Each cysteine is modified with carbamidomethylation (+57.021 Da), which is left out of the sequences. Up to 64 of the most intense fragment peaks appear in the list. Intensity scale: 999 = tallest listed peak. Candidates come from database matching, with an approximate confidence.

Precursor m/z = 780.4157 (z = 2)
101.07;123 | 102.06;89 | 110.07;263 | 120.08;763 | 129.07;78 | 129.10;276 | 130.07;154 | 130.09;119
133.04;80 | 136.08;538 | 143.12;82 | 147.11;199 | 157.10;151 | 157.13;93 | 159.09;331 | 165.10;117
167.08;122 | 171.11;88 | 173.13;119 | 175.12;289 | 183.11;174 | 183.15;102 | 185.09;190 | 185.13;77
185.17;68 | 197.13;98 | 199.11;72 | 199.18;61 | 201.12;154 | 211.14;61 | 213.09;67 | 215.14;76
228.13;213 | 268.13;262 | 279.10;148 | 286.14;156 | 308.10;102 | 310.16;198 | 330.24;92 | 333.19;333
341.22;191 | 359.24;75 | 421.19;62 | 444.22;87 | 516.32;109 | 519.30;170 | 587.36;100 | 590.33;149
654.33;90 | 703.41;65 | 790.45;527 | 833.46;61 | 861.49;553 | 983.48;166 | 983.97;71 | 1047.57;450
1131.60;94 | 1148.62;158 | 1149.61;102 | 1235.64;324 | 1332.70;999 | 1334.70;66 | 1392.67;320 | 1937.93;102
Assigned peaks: y1 at 147.11 | y2 at 333.19 | y4 at 519.30 | y5 at 590.33 | y6 at 703.41 | y7 at 790.45 | y8 at 861.49 | y9 at 1047.57 | y10 at 1148.62 | y11 at 1235.64 | y12 at 1332.70 | b2 at 129.07 | b3 at 228.13 | y1-H2O at 129.10 | y1-NH3 at 130.09 | y10-NH3 at 1131.60 | a2 at 101.07 | internal-AV-CO at 143.12 | internal-PS-CO at 157.10 | internal-LA-CO at 157.13 | internal-PS-H2O at 167.08 | internal-AV at 171.11 | internal-SL-CO at 173.13 | internal-SL-H2O at 183.11 | internal-PS at 185.09 | internal-LA at 185.13 | internal-VP at 197.13 | internal-SL at 201.12 | internal-PST-H2O at 268.13 | internal-PST at 286.14 | internal-ASVW at 444.22 | imm. W at 159.09
Suggested sequence: GAVPSTWASLASVWK
Match probability: 0.99
Also possible: none
Elemental formula: C73H110N18O20
Theoretical neutral mass: 1558.8144 Da
Precursor mass error: +1.6 ppm
Explained intensity: 59%
Organism: Trypanosoma brucei
Order taken from the database: G1-A2, S12-V13

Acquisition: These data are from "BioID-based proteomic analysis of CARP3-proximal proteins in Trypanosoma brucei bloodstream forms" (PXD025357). Sample origin: Trypanosoma brucei. Conditions of this sample: material: cells; time: bloodstream form. The protease used was trypsin. MS/MS acquired on Q Exactive. Processing: isotope clusters collapsed and converted to charge 1; other peaks left as measured.